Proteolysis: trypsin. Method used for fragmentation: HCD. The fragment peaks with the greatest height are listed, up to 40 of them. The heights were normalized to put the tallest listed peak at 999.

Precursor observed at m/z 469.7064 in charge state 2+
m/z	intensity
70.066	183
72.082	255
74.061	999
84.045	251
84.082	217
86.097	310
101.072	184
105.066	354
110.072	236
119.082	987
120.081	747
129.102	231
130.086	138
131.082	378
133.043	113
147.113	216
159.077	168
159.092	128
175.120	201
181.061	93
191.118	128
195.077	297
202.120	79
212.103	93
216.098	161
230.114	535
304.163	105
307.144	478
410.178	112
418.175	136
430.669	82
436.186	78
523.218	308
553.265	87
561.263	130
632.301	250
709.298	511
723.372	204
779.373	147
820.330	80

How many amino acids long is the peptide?
The peptide is 7 residues long.

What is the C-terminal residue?
Lysine [K].

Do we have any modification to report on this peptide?
Modified: yes (carbamidomethylation on C6).

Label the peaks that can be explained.
147.113 y1, 307.144 y2, 436.186 y3, 523.218 y4, 709.298 y5, 230.114 b2, 129.102 y1-H2O, 130.086 y1-NH3, 418.175 y3-H2O, 820.330 y6-NH3, 410.178 y6-H2O++, 212.103 b2-H2O, 74.061 a1, 202.120 a2, 84.045 imm E-H2O, 84.082 imm K-NH3, 101.072 imm Q, 133.043 imm C(cam), 159.092 imm W

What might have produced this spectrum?
TQWSEC[+57.0215]K (confidence 99%)

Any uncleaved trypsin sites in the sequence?
Missed cleavages: none.

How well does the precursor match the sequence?
Calculated m/z 469.7055 implies an error of +2.0 ppm.

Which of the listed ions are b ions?
b2.

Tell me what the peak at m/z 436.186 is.
Peak at m/z 436.186, assigned y3: the last 3 residues (ECK), charge 1+.